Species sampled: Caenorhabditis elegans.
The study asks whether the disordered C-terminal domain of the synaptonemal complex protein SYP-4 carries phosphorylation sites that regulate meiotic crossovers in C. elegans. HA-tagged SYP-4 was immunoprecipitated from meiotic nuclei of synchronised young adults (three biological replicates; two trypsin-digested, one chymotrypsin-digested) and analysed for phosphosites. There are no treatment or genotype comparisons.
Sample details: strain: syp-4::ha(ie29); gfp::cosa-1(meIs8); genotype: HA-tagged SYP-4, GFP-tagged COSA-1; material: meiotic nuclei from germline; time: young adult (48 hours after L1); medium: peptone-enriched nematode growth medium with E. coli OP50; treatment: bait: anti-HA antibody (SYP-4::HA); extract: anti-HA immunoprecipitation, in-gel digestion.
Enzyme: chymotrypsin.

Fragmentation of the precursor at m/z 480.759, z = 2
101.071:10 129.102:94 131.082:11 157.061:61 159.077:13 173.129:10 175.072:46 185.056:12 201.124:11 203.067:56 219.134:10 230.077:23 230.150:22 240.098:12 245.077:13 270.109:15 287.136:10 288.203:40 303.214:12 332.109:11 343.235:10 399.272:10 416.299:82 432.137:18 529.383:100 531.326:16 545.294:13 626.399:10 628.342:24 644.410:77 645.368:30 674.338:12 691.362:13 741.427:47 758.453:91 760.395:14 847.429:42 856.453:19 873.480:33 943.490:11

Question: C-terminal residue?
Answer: Leucine or isoleucine, written L/I.

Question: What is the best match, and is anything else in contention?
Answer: {"SDNDLKRL": 0.99}

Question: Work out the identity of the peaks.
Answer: 175.072 is a2+, 185.056 is b2-H2O+, 203.067 is b2+, 230.077 is int DN, 288.203 is y2+, 399.272 is y3-NH3+, 416.299 is y3+, 432.137 is b4+, 529.383 is y4+, 626.399 is y5-H2O+, 644.410 is y5+, 741.427 is y6-NH3+, 758.453 is y6+, 856.453 is y7-NH3+, 873.480 is y7+

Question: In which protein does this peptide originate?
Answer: CUB_2 domain-containing protein (irg-8, H2L0Q1), residues 103 to 110 (not unique: other genes encoding it, 1).

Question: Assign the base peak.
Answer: m/z: 529.383 | Ion: y4+ | Description: the last 4 residues (LKRL), charge 1+